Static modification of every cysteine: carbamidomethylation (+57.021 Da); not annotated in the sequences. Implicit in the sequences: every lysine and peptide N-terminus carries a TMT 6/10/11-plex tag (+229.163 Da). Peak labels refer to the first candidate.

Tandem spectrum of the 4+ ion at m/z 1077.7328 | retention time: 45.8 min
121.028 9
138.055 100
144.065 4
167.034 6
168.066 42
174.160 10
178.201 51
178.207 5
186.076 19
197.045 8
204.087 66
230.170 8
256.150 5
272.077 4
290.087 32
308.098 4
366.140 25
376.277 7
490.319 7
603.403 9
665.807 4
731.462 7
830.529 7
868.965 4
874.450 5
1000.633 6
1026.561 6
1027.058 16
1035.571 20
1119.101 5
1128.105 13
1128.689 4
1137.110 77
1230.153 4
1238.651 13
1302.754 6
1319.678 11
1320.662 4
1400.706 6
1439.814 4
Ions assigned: {"y1": 376.277, "y2": 490.319, "y3": 603.403, "y4": 731.462, "y5": 830.529, "y7": 1000.633, "y9": 1128.689, "y11": 1302.754, "y12": 1439.814, "HexNAc fragment": 138.055, "HexNAc fragment": 144.065, "HexNAc-2H2O": 168.066, "HexNAc-H2O": 186.076, "HexNAc": 204.087, "NeuGc-H2O": 290.087, "NeuGc": 308.098, "HexHexNAc": 366.140, "Y0++": 1035.571, "Y1++": 1137.110, "Y2++": 1238.651, "Y3++": 1319.678, "Y4++": 1400.706, "whole tag": 230.170}
Best candidate: EASN[+2236.7623]HSSGAGLVQINK via the M+1 peak (0.90)
Mods: an N-glycan of composition HexNAc4Hex5NeuGc2 on N4
Formula: C166[13C]8H286N30[15N]2O92
Monoisotopic mass: 4305.8894 Da
Taxon: Mus musculus
Observed mass: 4306.902 Da (M+1 peak)

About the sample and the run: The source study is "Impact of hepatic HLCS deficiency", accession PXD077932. Sample source (organism): Mus musculus. Sample details: run type: fraction series; material: liver; genotype: Hlcs floxed; time: 24 h fasted; tmt mix: eGFP-injected control and iCre-injected Hlcs liver knockout; fraction: 16. Digested with trypsin. These are HCD spectra acquired on Orbitrap Fusion Lumos.